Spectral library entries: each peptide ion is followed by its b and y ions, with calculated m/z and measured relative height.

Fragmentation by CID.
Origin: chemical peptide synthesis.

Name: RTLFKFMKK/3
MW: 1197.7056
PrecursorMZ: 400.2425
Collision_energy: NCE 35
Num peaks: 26
138.11 4 y2²⁺
147.11 142 y1
186.12 11 b3²⁺
258.16 50 b2
275.21 52 y2
277.16 208 y4²⁺
323.71 45 b5²⁺
341.21 67 y5²⁺
371.24 352 b3
397.24 9 b6²⁺
406.25 72 y3
414.74 36 y6²⁺
462.76 85 b7²⁺
471.29 24 y7²⁺
518.31 609 b4
521.81 937 y8²⁺
526.81 999 b8²⁺
553.32 349 y4
646.40 195 b5
681.41 41 y5
793.47 27 b6
828.48 30 y6
924.51 89 b7
941.56 5 y7
1042.61 1 y8
1052.61 1 b8

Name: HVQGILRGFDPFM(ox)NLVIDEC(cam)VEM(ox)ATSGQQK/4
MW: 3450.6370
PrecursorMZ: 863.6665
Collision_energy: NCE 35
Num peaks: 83
268.15 10 b5²⁺
268.83 5 b7³⁺
274.15 13 y5²⁺
275.17 42 y2
336.86 10 b9³⁺
360.19 26 y7²⁺
365.19 27 b3
375.21 32 b10³⁺
403.23 80 y3
422.21 41 b4
431.26 52 b8²⁺
433.71 47 y8²⁺
460.25 174 y4
498.23 54 y9²⁺
504.79 69 b9²⁺
535.30 52 b5
547.28 345 y5
562.30 239 b10²⁺
581.30 223 b15³⁺
610.83 60 b11²⁺
614.32 133 b16³⁺
627.78 104 y11²⁺
648.33 385 y6
648.38 385 b6
652.02 161 b17³⁺
684.36 171 b12²⁺
690.36 121 b18³⁺
692.30 117 y12²⁺
719.37 265 y7
733.37 238 b19³⁺
749.81 173 y13²⁺
786.72 120 b20³⁺
804.48 218 b7
806.35 350 y14²⁺
814.90 225 b14²⁺
861.51 5 b8
866.40 13 y8
871.45 279 b15²⁺
911.77 240 b23³⁺
912.43 230 y16²⁺
920.98 598 b16²⁺
969.45 906 y17²⁺
973.12 157 y25³⁺
977.52 999 b17²⁺
995.45 448 y9
1008.57 154 b9
1010.82 95 y26³⁺
1017.15 270 b27³⁺
1029.82 51 y27³⁺
1035.04 446 b18²⁺
1042.97 118 y18²⁺
1059.83 473 b28³⁺
1072.51 189 y28³⁺
1094.51 168 y10
1099.56 365 b19²⁺
1102.52 409 b29³⁺
1105.53 88 y29³⁺
1123.60 222 b10
1165.03 291 y20²⁺
1179.57 258 b20²⁺
1220.65 80 b11
1222.54 115 y21²⁺
1229.11 376 b21²⁺
1254.55 56 y11
1293.63 138 b22²⁺
1296.08 36 y22²⁺
1324.59 34 y23²⁺
1367.15 62 b23²⁺
1367.72 75 b12
1383.59 37 y12
1402.66 81 b24²⁺
1459.18 18 y25²⁺
1496.70 13 b26²⁺
1498.61 34 y13
1514.76 13 b13
1515.72 11 y26²⁺
1525.21 5 b27²⁺
1608.26 2 y28²⁺
1611.70 16 y14
1628.80 3 b14
1653.27 3 b29²⁺
1657.80 3 y29²⁺
1710.77 11 y15

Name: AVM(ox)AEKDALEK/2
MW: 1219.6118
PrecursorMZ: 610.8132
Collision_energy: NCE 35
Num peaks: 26
276.16 123 y2
288.16 6 y5²⁺
318.15 112 b3
352.20 10 y6²⁺
381.18 13 b7²⁺
389.19 143 b4
389.24 143 y3
416.70 60 b8²⁺
416.72 60 y7²⁺
452.24 43 y8²⁺
460.28 465 y4
473.24 25 b9²⁺
518.23 170 b5
525.76 999 y9²⁺
537.76 92 b10²⁺
575.29 243 y10²⁺
575.30 243 y5
646.32 26 b6
703.40 262 y6
761.35 369 b7
832.39 312 b8
832.44 312 y7
903.48 329 y8
945.47 296 b9
1050.51 123 y9
1074.51 343 b10

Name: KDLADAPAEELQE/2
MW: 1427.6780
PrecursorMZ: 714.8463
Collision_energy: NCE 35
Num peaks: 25
244.13 19 b2
276.12 83 y2
356.19 2 b7²⁺
357.21 31 b3
389.20 52 y3
428.25 95 b4
456.23 5 b9²⁺
518.25 96 y4
520.75 114 b10²⁺
543.28 308 b5
577.29 271 b11²⁺
614.31 999 b6
641.32 780 b12²⁺
647.29 57 y5
782.40 114 b8
815.38 829 y7
886.42 300 y8
911.45 261 b9
1001.44 119 y9
1040.49 359 b10
1072.48 39 y10
1153.57 548 b11
1185.56 20 y11
1281.63 43 b12
1300.59 4 y12

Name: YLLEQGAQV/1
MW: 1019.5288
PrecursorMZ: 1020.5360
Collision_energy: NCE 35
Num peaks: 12
317.18 4 y3
374.20 11 y4
390.24 24 b3
502.26 232 y5
519.28 78 b4
631.30 118 y6
647.34 359 b5
704.36 107 b6
744.39 194 y7
775.40 625 b7
857.47 21 y8
903.46 999 b8

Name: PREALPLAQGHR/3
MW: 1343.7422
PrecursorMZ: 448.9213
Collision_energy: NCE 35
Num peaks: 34
156.59 9 y2²⁺
175.12 85 y1
185.10 48 y3²⁺
192.11 7 b3²⁺
227.62 18 b4²⁺
249.13 47 y4²⁺
254.16 20 b2
284.65 184 y5²⁺
312.18 80 y2
332.69 999 b6²⁺
341.19 11 y6²⁺
369.20 480 y3
383.20 24 b3
389.23 215 b7²⁺
389.72 736 y7²⁺
424.75 249 b8²⁺
454.24 57 b4
488.78 126 b9²⁺
497.26 545 y4
517.29 38 b10²⁺
546.30 16 y10²⁺
567.32 641 b5
568.30 872 y5
585.82 44 b11²⁺
624.35 35 y11²⁺
664.38 37 b6
681.38 113 y6
777.46 188 b7
778.43 148 y7
848.50 87 b8
891.52 3 y8
962.55 1 y9
976.56 10 b9
1033.58 6 b10

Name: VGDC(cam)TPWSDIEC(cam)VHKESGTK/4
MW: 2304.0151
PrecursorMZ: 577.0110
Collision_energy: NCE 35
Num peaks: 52
157.10 1 b2
217.12 3 y6³⁺
248.16 3 y2
261.13 3 y5²⁺
262.81 3 y7³⁺
272.12 21 b3
305.18 4 y3
325.18 14 y6²⁺
349.17 2 y9³⁺
392.19 18 y10³⁺
392.21 18 y4
393.71 48 y7²⁺
429.88 79 y11³⁺
432.15 43 b4
443.24 20 y8²⁺
468.23 111 y12³⁺
497.24 355 y13³⁺
521.26 42 y5
523.26 47 y9²⁺
533.20 122 b5
559.26 57 y14³⁺
587.78 148 y10²⁺
591.61 184 y15³⁺
595.60 4 b15³⁺
630.26 94 b6
638.61 7 b16³⁺
644.32 131 y11²⁺
649.35 13 y6
678.64 50 y17³⁺
686.63 9 b18³⁺
701.84 532 y12²⁺
720.31 197 b19³⁺
735.99 242 y19³⁺
745.35 999 y13²⁺
786.41 18 y7
816.33 76 b7
828.84 4 b14²⁺
838.39 120 y14²⁺
885.48 9 y8
886.92 147 y15²⁺
892.89 3 b15²⁺
903.37 12 b8
937.44 27 y16²⁺
957.41 2 b16²⁺
1017.46 4 y17²⁺
1018.39 53 b9
1029.44 2 b18²⁺
1045.51 2 y9
1074.97 1 y18²⁺
1131.48 2 b10
1174.55 1 y10
1519.62 1 b13